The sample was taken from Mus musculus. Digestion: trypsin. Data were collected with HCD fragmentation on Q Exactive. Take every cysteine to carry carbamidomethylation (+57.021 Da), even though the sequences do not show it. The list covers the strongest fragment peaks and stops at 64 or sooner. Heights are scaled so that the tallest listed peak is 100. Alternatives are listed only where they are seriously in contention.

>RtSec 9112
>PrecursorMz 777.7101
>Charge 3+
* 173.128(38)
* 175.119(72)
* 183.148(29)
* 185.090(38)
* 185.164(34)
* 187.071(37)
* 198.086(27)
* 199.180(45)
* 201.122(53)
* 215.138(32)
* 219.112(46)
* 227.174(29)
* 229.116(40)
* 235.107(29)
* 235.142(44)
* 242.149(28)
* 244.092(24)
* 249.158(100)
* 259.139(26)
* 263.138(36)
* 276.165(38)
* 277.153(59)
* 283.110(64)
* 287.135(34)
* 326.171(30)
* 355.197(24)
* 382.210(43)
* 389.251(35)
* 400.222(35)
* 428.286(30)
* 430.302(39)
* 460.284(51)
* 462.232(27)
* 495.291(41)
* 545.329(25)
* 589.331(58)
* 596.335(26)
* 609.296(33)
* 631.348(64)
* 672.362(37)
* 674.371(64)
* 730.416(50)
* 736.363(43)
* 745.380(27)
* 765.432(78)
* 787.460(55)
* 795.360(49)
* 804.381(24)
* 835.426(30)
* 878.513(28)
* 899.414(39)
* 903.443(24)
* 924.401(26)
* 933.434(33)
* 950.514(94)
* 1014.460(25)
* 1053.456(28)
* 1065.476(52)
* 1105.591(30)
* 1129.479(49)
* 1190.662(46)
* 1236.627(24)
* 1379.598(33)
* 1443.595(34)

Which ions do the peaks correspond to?
y(1) (175.119) | y(2) (276.165) | y(3) (389.251) | y(4) (460.284) | y(5) (589.331) | y(6) (736.363) | y(7) (899.414) | y(8) (1014.460) | y(9) (1129.479) | y(12) (1443.595) | b(4) (287.135) | b(5) (400.222) | y(2)-NH3 (259.139) | y(6)-CH4SO (672.362) | y(7)-CH4SO (835.426) | y(9)-CH4SO (1065.476) | y(12)-CH4SO (1379.598) | b(3)-H2O (198.086) | b(5)-H2O (382.210) | b(6)-H2O (495.291) | internal GAL (242.149)

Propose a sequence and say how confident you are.
GTGALIYVIDAQDDYM[Oxidation]EALTR
ID confidence: secure

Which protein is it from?
Ras-related GTP-binding protein C (Rragc, Q99K70), residues 135 to 155.

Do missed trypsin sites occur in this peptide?
The peptide contains none.